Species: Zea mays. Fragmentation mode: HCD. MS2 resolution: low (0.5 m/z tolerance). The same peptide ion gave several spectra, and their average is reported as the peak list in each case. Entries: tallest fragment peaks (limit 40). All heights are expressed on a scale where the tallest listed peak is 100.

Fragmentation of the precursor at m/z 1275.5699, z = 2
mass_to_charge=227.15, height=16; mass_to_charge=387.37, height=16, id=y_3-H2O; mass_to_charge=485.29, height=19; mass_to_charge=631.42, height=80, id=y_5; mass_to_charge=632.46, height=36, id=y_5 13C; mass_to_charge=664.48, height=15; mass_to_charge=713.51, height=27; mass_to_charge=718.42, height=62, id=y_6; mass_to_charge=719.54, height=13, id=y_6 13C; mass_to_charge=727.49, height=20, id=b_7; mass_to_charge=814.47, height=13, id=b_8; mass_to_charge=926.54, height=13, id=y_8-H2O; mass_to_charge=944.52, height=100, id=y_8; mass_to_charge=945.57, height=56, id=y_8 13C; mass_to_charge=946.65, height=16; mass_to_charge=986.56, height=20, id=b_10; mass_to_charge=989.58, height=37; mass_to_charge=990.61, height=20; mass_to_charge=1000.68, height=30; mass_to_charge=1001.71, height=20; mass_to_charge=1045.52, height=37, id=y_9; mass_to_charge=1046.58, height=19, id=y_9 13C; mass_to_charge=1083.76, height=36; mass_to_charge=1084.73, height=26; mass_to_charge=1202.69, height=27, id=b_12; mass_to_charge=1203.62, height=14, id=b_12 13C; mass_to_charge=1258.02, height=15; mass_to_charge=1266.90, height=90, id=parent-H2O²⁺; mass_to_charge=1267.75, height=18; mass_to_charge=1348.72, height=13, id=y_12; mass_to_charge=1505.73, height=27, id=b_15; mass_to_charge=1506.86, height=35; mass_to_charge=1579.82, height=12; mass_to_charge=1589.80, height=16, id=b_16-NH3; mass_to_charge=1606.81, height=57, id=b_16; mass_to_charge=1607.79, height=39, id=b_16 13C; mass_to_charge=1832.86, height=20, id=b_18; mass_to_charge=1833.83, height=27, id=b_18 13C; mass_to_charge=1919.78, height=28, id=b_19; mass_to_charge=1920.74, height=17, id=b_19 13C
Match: RIAGAEESTASESSETPESPEEEK
How sure: fairly confident
Mods: none; Formula: C102H164N28O48; Monoisotopic mass: 2549.1253 Da; Share of listed intensity explained: 72%; Cleavages seen: 8 of 23; Order taken from the database: R1-E7, T9-A10, S11-E12, S13-E15, P17-E18, P20-K24